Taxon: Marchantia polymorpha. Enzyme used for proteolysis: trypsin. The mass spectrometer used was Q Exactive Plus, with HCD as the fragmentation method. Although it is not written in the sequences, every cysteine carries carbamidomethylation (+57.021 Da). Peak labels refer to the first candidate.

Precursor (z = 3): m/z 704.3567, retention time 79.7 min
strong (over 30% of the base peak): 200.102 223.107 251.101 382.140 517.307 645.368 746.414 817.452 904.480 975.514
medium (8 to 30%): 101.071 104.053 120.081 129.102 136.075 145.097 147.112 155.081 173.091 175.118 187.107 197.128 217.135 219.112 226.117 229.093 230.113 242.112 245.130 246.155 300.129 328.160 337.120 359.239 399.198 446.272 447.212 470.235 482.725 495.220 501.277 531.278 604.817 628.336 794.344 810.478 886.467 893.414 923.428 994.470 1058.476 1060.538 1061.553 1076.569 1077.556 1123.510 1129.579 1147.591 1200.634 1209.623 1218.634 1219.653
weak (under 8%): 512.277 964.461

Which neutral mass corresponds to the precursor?
First m/z − 1.00728, then × 3: 2110.048 Da.

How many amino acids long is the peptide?
Residue count: 21.

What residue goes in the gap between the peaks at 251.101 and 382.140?
The interval measures 131.039 and matches methionine (M), residue mass 131.040.

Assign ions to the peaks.
* 175.118 = y1
* 246.155 = y2
* 359.239 = y3
* 446.272 = y4
* 517.307 = y5
* 645.368 = y6
* 746.414 = y7
* 817.452 = y8
* 904.480 = y9
* 975.514 = y10
* 1076.569 = y11
* 1147.591 = y12
* 1218.634 = y13
* 251.101 = b2
* 382.140 = b3
* 495.220 = b4
* 794.344 = b7
* 893.414 = b8
* 964.461 = b9
* 628.336 = y6-NH3
* 886.467 = y9-H2O
* 1129.579 = y12-H2O
* 1200.634 = y13-H2O
* 223.107 = a2
* 145.097 = int. AT-CO
* 155.081 = int. AT-H2O
* 173.091 = int. AT
* 200.102 = int. QA
* 217.135 = int. ML-CO
* 229.093 = int. NN
* 230.113 = int. TQ
* 245.130 = int. ML
* 300.129 = int. ANN
* 328.160 = int. NNV
* 399.198 = int. ANNV
* 101.071 = Imm-Q
* 104.053 = Imm-M
* 136.075 = Imm-Y

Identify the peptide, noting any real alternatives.
SYMLANNVAATASATQASIAR [99%]